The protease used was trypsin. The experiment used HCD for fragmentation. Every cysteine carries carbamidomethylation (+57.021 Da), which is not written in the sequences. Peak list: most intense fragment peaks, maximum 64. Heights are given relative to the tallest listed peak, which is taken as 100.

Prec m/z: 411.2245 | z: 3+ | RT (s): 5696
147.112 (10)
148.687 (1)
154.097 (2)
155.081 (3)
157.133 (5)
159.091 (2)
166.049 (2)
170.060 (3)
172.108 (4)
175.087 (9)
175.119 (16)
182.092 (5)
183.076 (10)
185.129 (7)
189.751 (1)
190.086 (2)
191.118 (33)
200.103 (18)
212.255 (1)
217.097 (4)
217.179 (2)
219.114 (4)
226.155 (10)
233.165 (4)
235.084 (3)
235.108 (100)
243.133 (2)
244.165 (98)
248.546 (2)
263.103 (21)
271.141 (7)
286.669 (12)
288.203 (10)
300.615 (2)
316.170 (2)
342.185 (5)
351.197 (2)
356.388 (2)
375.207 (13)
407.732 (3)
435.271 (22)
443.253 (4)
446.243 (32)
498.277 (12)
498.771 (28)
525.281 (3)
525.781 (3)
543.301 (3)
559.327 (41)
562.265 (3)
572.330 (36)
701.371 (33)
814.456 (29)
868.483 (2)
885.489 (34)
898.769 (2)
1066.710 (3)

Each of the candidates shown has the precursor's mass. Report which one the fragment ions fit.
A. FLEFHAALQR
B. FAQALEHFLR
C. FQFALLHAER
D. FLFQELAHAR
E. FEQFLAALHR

FAQALEHFLR (B). Ion types: b and y; matched: 1 for A, 11 for B, 1 for C, 1 for D and 1 for E.

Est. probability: 99%
Peak labels:
m/z 175.119: y1
m/z 191.118: a2
m/z 219.114: b2
m/z 271.141: internal-AQA
m/z 286.669: y4(2+)
m/z 288.203: y2
m/z 342.185: y5-H2O(2+)
m/z 407.732: y6(2+)
m/z 435.271: y3
m/z 443.253: y7(2+)
m/z 498.277: y8-H2O(2+)
m/z 498.771: y8-NH3(2+)
m/z 572.330: y4
m/z 701.371: y5
m/z 814.456: y6
m/z 885.489: y7